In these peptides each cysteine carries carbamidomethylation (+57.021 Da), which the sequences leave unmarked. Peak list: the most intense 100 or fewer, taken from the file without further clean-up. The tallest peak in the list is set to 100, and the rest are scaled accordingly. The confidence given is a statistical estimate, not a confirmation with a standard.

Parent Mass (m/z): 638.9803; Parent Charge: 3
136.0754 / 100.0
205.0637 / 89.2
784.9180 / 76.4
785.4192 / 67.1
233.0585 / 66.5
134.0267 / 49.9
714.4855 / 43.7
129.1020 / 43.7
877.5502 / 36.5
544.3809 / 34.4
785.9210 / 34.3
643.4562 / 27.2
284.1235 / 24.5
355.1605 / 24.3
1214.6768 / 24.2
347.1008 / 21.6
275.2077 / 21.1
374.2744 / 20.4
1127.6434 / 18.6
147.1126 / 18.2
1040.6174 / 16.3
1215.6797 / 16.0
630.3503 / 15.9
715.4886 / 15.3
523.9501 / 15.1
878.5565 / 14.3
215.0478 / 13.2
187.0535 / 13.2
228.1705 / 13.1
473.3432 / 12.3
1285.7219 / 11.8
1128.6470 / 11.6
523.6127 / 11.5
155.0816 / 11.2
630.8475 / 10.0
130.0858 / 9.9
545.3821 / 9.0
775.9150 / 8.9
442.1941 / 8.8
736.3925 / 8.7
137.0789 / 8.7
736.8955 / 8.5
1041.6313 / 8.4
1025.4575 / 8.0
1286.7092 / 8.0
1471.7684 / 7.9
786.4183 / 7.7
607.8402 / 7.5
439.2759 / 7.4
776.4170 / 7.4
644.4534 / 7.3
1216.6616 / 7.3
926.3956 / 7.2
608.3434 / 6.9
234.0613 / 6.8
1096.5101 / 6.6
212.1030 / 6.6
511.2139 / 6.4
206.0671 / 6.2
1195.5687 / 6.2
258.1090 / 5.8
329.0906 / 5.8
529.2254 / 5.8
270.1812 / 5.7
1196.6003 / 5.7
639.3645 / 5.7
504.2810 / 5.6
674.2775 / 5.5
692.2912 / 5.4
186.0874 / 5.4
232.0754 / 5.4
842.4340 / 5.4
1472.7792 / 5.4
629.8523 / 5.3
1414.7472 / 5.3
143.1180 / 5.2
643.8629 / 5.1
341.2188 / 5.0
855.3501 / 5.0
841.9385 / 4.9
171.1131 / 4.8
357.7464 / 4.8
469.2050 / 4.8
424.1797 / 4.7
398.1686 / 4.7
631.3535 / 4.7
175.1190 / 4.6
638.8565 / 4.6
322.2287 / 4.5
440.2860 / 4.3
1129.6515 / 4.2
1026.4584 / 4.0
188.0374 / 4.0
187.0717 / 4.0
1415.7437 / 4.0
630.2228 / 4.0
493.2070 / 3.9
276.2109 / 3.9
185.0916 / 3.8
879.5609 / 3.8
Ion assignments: 147.1126 -> y1 +K, 275.2077 -> y2 +K, 374.2744 -> y3 +V, 473.3432 -> y4 +V, 544.3809 -> y5 +A, 643.4562 -> y6 +V, 322.2287 -> y6++, 714.4855 -> y7 +A, 357.7464 -> y7++, 877.5502 -> y8 +Y, 439.2759 -> y8++, 1040.6174 -> y9 +Y, 1127.6434 -> y10 +S, 1214.6768 -> y11 +S, 607.8402 -> y11++, 1285.7219 -> y12 +A, 1414.7472 -> y13 +E, 1471.7684 -> y14 +G, 736.3925 -> y14++, 784.9180 -> y15++ +P, 523.6127 -> y15+++, 232.0754 -> b2 +CA, 347.1008 -> b3 +N[+0.9840], 630.2228 -> b6 +PGE, 129.1020 -> y1-H2O, 130.0858 -> y1-NH3, 775.9150 -> y15-H2O++, 329.0906 -> b3-H2O, 143.1180 -> internal AV-CO, 155.0816 -> internal PG, 171.1131 -> internal AV, 187.0717 -> internal AN[+0.9840], 228.1705 -> internal VK, 258.1090 -> internal GEA, 270.1812 -> internal VAV, 284.1235 -> internal AN[+0.9840]P, 341.2188 -> internal AVAV, 355.1605 -> internal PGEA, 398.1686 -> internal YYA, 442.1941 -> internal PGEAS, 529.2254 -> internal PGEASS, 136.0754 -> Y immonium, 137.0789 -> Y immonium isotope, 276.2109 -> y2 isotope, 523.9501 -> y15+++ isotope, 545.3821 -> y5 isotope, 608.3434 -> y11++ isotope, 715.4886 -> y7 isotope, 736.8955 -> y14++ isotope, 776.4170 -> y15-H2O++ isotope, 785.4192 -> y15++ isotope, 785.9210 -> y15++ 2nd isotope, 786.4183 -> y15++ 3rd isotope, 878.5565 -> y8 isotope, 879.5609 -> y8 2nd isotope, 1128.6470 -> y10 isotope, 1129.6515 -> y10 2nd isotope, 1215.6797 -> y11 isotope, 1415.7437 -> y13 isotope, 1472.7792 -> y14 isotope
Rank 1: CAN[+0.9840]PGEASSYYAVAVVKK 0.75

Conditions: Taxonomy: Dicentrarchus labrax. Recorded for this sample: material: blood serum. For digestion, trypsin was used. Instrument of acquisition: Orbitrap Exploris 480.